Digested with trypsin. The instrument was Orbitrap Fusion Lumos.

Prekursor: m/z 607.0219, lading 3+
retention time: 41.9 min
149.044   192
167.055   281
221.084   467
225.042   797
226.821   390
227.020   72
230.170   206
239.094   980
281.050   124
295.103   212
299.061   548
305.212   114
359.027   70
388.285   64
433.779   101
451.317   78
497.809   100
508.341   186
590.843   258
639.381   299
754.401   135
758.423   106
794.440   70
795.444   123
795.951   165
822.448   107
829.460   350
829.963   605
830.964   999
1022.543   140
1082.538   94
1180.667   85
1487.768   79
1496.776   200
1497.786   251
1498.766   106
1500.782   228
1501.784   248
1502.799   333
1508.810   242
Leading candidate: (+304.21)-K(+304.21)EQADMGK(+304.21)
Estimated probability: 90%
Alternative assignments: -
Theoretical neutral mass: 1818.0491 Da
Precursor mass error: -2.9 ppm
Backbone bonds with an ion: 7 of 7
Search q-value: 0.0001
Order not shown by the fragments: none
Peak annotations:
149.044   192 "unknown"
167.055   281 "unknown"
221.084   467 "unknown"
225.042   797 "unknown"
226.821   390 "unknown"
227.020   72 "unknown"
230.170   206 "unknown"
239.094   980 "unknown"
281.050   124 "unknown"
295.103   212 "unknown"
299.061   548 "unknown"
305.212   114 "cleaved tag"
359.027   70 "unknown"
388.285   64 "unknown"
433.779   101 "b2++"
451.317   78 "y1"
497.809   100 "b3++"
508.341   186 "y2"
590.843   258 "b5++"
639.381   299 "y3"
754.401   135 "y4"
758.423   106 "unknown"
794.440   70 "unknown"
795.444   123 "unknown"
795.951   165 "unknown"
822.448   107 "unknown"
829.460   350 "unknown"
829.963   605 "unknown"
830.964   999 "unknown"
1022.543   140 "unknown"
1082.538   94 "y7"
1180.667   85 "b5"
1487.768   79 "unknown"
1496.776   200 "unknown"
1497.786   251 "unknown"
1498.766   106 "unknown"
1500.782   228 "unknown"
1501.784   248 "unknown"
1502.799   333 "unknown"
1508.810   242 "unknown"